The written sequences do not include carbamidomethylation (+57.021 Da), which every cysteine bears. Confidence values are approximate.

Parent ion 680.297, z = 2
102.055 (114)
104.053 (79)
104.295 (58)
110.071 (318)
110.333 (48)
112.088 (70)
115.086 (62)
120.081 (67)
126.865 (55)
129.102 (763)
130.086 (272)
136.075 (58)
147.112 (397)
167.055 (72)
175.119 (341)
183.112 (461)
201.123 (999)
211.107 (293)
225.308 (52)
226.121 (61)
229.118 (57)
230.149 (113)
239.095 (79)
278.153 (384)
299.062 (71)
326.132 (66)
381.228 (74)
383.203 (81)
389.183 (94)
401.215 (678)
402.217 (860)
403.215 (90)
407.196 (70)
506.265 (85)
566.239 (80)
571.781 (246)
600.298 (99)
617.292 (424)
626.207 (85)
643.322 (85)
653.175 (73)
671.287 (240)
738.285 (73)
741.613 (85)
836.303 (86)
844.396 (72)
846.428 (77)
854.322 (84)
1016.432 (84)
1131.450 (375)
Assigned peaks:
ion	m/z
y1 +K	147.112
y2 +M	278.153
y3 +E	407.196
y4 +V	506.265
y5 +H	643.322
y7 +NS	844.396
y10^2 +DGD	566.239
b2 +Q[Deamidated]V	229.118
b8	854.322
y1-18	129.102
y1-17	130.086
y3-18	389.183
b2-18	211.107
b3-18	326.132
a1	102.055
a2	201.123
p-18^2	671.287
immonium M	104.053
immonium H	110.071
ID: Q[Deamidated]VDGDNSHVEMK [0.99]
PTMs: deamidation on Q1; Formula: C54H86N16O23S; Explained intensity: 47%; Cleavages seen: 7 of 11; Source protein: Transferrin receptor protein 1 (TFRC, P02786); Protein positions: 28-39; Organism: Homo sapiens; Observed mass: 1358.579 Da

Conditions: Origin (species): Homo sapiens. Experimental condition: strain: primary erythroid progenitor (CFU-E) cells; material: whole cell lysate; clinical group: healthy donor; treatment: unstimulated, growth factor deprived; method: label-free LC-MS/MS, Q Exactive. Peptides were produced with trypsin as the protease. Dissociation method: HCD.